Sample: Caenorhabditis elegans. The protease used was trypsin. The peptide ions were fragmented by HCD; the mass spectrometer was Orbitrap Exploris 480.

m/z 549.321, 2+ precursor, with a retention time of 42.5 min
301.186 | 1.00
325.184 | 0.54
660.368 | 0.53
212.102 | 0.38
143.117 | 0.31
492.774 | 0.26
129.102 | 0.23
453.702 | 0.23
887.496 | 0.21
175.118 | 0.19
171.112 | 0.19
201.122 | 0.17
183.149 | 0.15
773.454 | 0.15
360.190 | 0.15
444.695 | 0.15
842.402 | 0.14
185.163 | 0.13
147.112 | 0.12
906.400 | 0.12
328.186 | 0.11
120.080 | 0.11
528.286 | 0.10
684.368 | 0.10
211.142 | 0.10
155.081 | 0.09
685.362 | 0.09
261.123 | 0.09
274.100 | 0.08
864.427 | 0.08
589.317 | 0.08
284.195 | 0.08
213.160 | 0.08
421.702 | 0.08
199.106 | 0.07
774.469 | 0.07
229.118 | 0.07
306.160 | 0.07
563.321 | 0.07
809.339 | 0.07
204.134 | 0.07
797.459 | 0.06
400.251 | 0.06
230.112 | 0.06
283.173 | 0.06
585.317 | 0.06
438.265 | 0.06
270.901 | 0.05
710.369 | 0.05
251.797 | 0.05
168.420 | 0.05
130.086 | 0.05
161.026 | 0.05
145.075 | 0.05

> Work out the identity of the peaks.
147.112 -> y1 | 204.134 -> y2 | 301.186 -> y3 | 400.251 -> y4 | 563.321 -> y5 | 660.368 -> y6 | 773.454 -> y7 | 887.496 -> y8 | 492.774 -> y9²⁺ | 211.142 -> b2 | 325.184 -> b3 | 438.265 -> b4 | 797.459 -> b7 | 129.102 -> y1-H2O | 130.086 -> y1-NH3 | 183.149 -> a2 | 155.081 -> internal PG | 212.102 -> internal PN | 261.123 -> internal PY | 360.190 -> internal PYV | 684.368 -> internal PNLPYV

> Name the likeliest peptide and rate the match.
LPNLPYVPGK
Match confidence: firm, 99%
Not ruled out: none

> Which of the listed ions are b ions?
b2, b3, b4 and b7.

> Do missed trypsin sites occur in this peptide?
No.

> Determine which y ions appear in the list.
y1, y2, y3, y4, y5, y6, y7, y8 and y9.